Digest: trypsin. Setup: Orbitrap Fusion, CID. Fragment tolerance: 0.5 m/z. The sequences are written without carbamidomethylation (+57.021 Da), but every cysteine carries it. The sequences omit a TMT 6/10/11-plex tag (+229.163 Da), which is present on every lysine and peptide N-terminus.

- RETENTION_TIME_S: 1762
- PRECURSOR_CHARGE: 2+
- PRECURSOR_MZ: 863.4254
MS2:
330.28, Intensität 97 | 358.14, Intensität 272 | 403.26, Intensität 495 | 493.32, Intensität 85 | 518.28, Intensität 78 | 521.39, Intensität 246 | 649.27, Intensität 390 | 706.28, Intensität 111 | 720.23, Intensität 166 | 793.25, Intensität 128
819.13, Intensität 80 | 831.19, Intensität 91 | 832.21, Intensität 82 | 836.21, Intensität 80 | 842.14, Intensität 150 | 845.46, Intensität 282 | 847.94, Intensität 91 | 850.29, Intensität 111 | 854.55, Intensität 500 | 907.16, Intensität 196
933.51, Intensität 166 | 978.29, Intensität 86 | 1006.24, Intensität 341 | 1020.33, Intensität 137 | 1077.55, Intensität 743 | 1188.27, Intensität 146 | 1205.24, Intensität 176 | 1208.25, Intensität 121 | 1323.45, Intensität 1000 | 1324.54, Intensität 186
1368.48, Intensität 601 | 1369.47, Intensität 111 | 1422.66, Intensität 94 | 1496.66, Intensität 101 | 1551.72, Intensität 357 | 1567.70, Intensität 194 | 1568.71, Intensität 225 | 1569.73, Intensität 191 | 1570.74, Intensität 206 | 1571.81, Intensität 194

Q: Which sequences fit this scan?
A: QYQGSGGVAMDVER
Confidence: confident

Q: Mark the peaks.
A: b11 at 1323.45, y11 or b9 at 1077.55, y13 at 1368.48, prec-H2O++ at 854.55, y3 at 403.26, y5 or b3 at 649.27, b13 at 1551.72, b8 at 1006.24, b1 at 358.14, b2 at 521.39, b7 at 907.16, b11 isotope at 1324.54, y12 at 1205.24, y6 at 720.23, y9 at 933.51, y10 at 1020.33, b5 at 793.25, b6 at 850.29, b4 at 706.28, y13 isotope at 1369.47, a1 at 330.28, b12 at 1422.66, a2 at 493.32, y7 at 819.13, y4 at 518.28

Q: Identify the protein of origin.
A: Transmembrane protein 222 (TMEM222, Q9H0R3), residues 36 to 49.

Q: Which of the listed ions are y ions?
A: y3, y4, y6, y7, y9, y10, y12 and y13.

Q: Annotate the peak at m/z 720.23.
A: The peak at m/z 720.23 is the ion y6, which here means the last 6 residues (AMDVER), charge 1+.

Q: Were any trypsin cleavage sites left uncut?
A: None present.